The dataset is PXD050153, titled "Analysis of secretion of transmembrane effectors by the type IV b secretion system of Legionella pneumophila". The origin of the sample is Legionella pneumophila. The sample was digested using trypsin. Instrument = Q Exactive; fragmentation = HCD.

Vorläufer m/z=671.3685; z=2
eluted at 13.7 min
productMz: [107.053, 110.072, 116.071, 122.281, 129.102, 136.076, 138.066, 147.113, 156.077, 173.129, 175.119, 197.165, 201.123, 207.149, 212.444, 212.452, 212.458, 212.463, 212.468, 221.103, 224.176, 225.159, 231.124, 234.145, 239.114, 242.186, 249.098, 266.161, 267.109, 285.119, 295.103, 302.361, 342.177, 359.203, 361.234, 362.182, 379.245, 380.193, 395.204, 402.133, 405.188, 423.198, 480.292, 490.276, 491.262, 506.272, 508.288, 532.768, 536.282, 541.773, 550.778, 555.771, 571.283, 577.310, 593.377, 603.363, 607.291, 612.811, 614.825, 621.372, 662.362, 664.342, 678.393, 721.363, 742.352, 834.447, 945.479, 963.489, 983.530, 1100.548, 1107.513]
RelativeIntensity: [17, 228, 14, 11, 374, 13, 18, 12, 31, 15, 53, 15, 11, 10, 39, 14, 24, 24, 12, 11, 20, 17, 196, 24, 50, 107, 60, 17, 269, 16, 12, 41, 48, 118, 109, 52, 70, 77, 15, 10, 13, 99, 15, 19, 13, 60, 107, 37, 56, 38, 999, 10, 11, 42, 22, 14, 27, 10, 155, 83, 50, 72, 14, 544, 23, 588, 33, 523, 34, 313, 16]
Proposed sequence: IKHEIGSAFPSR, 99%
Formula: C60H96N18O17
Precursor mass error: +1.8 ppm
Backbone bonds with an ion: 10 of 11
Protein match: Cell shape-determining protein MreB (mreB_1, A0A0C9N220)
Taxon: Legionella pneumophila
Precursor neutral mass: 1340.722 Da
Residues whose order the peaks leave open: P10-S11
Annotated peaks: 550.778 y10++, 834.447 y8+, 721.363 y7+, 963.489 y9+, 1100.548 y10+, 267.109 internal HE, 110.072 immonium H, 614.825 y11++, 359.203 y3+, 361.234 b3-H2O+, 242.186 b2+, 508.288 b4+, 621.372 b5+, 380.193 internal HEI, 664.342 y6+, 379.245 b3+, 506.272 y4+, 249.098 internal HE-H2O, 175.119 y1+, 362.182 internal HEI-H2O, 662.362 precursor-H2O++, 239.114 internal HE-CO, 342.177 y3-NH3+, 577.310 y5+, 541.773 y10-H2O++, 983.530 b9+, 945.479 y9-H2O+, 593.377 a5+, 224.176 b2-H2O+, 490.276 b4-H2O+, 225.159 b2-NH3+, 266.161 internal KH, 480.292 a4+, 395.204 internal KHE, 603.363 b5-H2O+, 678.393 b6+, 491.262 b4-NH3+